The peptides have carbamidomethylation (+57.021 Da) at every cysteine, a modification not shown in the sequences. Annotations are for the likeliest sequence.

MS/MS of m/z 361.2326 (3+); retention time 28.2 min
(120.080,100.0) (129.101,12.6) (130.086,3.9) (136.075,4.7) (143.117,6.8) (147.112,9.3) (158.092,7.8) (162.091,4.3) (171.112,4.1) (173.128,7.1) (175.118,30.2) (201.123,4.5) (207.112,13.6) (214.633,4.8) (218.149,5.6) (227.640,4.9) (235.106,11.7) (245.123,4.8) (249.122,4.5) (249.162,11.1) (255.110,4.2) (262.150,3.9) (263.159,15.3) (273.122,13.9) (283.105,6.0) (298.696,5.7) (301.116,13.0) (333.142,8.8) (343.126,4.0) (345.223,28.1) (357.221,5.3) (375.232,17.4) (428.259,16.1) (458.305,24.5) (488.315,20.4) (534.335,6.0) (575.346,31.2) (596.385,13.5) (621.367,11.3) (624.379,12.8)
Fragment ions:
ion	m/z
y1 +R	175.118
y3 +GL	345.223
y4 +I	458.305
b2 +SL	201.123
b3 +R	357.221
b4 +A	428.259
b4++	214.633
b5++ +P	263.159
b6 +V	624.379
y1-NH3	158.092
a2	173.128
a6	596.385
Peptide: SLRAPVIGLR (confident)
Monoisotopic mass: 1080.6768 Da
Intensity explained: 33%
Bonds covered: 7 of 9
Neutral mass: 1080.676 Da
Order taken from the database: S1-L2, G8-L9

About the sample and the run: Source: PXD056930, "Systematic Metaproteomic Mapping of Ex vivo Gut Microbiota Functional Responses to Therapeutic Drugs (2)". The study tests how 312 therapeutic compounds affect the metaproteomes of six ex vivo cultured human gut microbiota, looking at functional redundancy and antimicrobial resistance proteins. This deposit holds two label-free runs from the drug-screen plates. Experimental condition: organism: human gut metagenome; material: feces (ex vivo cultured gut microbiota). Protein digestion was performed with trypsin. Instrument and fragmentation method: Orbitrap Exploris 480, HCD.